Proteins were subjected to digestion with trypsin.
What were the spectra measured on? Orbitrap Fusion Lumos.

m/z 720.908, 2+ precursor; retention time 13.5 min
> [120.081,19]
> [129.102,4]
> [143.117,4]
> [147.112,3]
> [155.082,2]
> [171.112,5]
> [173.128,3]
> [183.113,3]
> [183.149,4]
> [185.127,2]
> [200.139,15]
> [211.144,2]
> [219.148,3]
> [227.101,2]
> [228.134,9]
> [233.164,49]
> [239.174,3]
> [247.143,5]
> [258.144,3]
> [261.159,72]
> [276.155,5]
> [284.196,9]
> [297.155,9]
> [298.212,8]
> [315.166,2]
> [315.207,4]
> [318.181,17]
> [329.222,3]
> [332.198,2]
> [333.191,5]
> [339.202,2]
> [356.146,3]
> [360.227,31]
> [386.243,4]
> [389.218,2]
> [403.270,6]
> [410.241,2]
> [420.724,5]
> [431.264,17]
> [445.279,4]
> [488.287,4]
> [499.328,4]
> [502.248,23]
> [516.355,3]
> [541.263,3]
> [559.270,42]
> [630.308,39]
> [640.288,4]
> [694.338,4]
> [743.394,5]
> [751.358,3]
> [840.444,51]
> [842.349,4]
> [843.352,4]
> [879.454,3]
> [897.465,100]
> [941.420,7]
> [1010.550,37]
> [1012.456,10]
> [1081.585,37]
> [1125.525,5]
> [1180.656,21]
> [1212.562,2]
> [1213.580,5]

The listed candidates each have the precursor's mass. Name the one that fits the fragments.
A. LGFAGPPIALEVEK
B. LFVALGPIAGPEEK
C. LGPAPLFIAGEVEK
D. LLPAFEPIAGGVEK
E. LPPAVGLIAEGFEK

Selected: B, LFVALGPIAGPEEK.

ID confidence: secure
Fragment assignments: 120.081 [imm F], 129.102 [y1-H2O], 143.117 [int VA-CO], 147.112 [y1], 155.082 [int GP], 171.112 [int VA], 183.149 [int PI-CO], 185.127 [int AL], 211.144 [int PI], 219.148 [int FV-CO], 227.101 [int PE], 233.164 [a2], 247.143 [int FV], 258.144 [y2-H2O], 261.159 [b2], 276.155 [y2], 284.196 [int VAL], 318.181 [int FVA], 339.202 [int ALGP], 356.146 [int PEE], 360.227 [b3], 403.270 [a4], 420.724 [y8++], 431.264 [b4], 502.248 [y4], 541.263 [y5-H2O], 559.270 [y5], 630.308 [y6], 743.394 [y7], 840.444 [y8], 879.454 [y9-H2O], 897.465 [y9], 1010.550 [y10], 1081.585 [y11], 1180.656 [y12]